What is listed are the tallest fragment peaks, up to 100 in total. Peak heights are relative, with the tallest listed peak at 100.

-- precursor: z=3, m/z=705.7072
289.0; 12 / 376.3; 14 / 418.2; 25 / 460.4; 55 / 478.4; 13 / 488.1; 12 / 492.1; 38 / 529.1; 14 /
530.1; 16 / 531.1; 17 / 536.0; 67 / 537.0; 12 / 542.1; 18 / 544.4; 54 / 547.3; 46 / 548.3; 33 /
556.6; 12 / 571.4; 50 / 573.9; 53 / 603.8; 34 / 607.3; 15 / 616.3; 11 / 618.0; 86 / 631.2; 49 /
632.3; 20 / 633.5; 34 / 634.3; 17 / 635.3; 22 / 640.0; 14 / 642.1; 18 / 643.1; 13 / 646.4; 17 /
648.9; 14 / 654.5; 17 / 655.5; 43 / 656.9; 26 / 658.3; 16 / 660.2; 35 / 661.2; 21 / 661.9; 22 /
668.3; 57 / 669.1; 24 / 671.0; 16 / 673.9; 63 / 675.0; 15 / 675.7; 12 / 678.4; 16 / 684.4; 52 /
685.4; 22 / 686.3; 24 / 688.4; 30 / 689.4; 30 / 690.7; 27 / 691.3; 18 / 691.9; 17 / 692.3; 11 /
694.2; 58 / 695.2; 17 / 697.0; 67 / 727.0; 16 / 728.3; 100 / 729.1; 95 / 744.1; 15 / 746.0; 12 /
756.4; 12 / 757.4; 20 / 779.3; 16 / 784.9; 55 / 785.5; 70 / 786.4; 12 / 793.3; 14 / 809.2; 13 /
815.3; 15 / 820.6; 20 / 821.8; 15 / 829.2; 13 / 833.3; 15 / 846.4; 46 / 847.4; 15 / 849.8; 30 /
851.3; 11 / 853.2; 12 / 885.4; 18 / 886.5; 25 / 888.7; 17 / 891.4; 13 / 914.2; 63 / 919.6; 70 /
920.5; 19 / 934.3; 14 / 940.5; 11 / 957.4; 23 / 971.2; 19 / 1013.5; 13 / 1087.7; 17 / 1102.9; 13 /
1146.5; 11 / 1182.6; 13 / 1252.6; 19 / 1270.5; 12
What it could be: {"(+229.16)-QIALTEQGAQWLEENR": "fairly confident, 90%"}
Modified residues: a TMT 6/10/11-plex tag on the N-terminus
Chemical formula: C89[13C]4H148N25[15N]O30
Calculated monoisotopic mass: 2114.0959 Da
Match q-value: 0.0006
Stretches of unproven order: Q1-L4
Peaks accounted for: {"y2": 289.0, "y3": 418.2, "b8²⁺": 536.0, "y4": 547.3, "b9²⁺": 571.4, "b10²⁺": 635.3, "b4": 655.5, "y5": 660.2, "b11²⁺": 728.3, "b5": 756.4, "b12²⁺": 784.9, "y6": 846.4, "y6+i": 847.4, "b13²⁺": 849.8, "b6": 885.4, "b14²⁺": 914.2, "b15²⁺": 971.2, "b7": 1013.5}

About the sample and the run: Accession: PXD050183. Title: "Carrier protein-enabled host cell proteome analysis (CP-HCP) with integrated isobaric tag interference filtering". The material is from Escherichia coli. The protease used was trypsin. Tandem mass spectra were obtained on Orbitrap Fusion by means of CID fragmentation. Expect fragment mass errors of up to 0.5 m/z.